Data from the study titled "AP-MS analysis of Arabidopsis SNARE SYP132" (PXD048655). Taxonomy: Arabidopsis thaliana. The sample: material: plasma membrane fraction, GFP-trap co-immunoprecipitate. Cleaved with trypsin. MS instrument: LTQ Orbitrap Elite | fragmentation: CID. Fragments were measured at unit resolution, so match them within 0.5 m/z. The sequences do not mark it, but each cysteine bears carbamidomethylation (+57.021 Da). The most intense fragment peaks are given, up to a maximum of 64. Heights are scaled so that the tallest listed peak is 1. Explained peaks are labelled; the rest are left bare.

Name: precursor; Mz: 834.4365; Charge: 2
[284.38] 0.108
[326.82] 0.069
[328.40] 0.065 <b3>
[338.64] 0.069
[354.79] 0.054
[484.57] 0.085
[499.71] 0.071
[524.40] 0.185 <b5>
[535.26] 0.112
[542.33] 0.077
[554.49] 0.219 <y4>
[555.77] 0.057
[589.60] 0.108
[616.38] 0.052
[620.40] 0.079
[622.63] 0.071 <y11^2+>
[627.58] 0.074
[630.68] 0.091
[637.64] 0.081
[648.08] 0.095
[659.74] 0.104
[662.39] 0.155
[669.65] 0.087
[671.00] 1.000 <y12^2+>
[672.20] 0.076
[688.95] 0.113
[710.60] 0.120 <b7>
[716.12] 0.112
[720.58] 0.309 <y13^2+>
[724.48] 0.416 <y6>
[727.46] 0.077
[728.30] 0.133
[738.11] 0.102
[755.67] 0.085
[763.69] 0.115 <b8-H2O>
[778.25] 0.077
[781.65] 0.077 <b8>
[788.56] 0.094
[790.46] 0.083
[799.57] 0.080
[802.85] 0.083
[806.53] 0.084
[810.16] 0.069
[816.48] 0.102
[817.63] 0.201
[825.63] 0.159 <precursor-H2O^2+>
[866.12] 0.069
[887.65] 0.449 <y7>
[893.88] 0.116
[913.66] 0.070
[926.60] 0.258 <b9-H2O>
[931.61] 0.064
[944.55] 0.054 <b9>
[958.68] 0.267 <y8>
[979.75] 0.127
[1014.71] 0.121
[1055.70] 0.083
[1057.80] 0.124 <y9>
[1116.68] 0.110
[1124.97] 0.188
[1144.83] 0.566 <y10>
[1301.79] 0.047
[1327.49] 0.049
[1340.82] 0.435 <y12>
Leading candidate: VEVPVSVAYGLYSER (0.99)
Chemical formula: C76H118N18O24 | Theoretical neutral mass: 1666.8566 Da | Matched intensity: 54% | Bonds covered: 9 of 14 | Order taken from the database: V1-E2, G10-L11, Y12-R15